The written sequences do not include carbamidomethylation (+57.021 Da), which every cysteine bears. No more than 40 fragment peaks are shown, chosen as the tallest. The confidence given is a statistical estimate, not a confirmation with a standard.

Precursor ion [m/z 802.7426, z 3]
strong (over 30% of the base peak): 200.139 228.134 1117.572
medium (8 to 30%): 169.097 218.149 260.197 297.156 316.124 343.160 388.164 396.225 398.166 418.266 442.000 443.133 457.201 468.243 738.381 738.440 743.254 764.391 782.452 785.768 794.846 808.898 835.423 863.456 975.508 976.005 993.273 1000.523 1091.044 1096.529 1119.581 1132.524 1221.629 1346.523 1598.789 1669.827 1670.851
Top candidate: NIDNPAIADVYTEHAHQVTVAK
Reliability: 90%
Also possible: none
Molecular formula: C105H164N30O35
Error: +3.5 ppm
Matched intensity: 42%
From protein: WD repeat domain 1 (WDR1, A0A671UFB5)
Location: 45-66
Neutral mass: 2405.206 Da
Order taken from the database: N1-I2, P5-I7, A8-T12, E13-A15, H16-V18, T19-V20, A21-K22
Peak assignments:
a2: 200.139
b2: 228.134
y18(2+) 13C: 976.005
b3: 343.160
DNPA internal: 398.166
y4: 418.266
y10: 1119.581
y18(2+): 975.508
PAIAD internal: 468.243
y2: 218.149
b7: 738.381
b4: 457.201
y7: 782.452
NPAI internal: 396.225

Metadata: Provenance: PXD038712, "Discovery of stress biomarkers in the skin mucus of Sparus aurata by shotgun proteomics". Organism of origin: Sparus aurata. The sample: material: skin mucus; treatment: hypoxia. Proteolysis was carried out with trypsin. Instrument of acquisition: Q Exactive.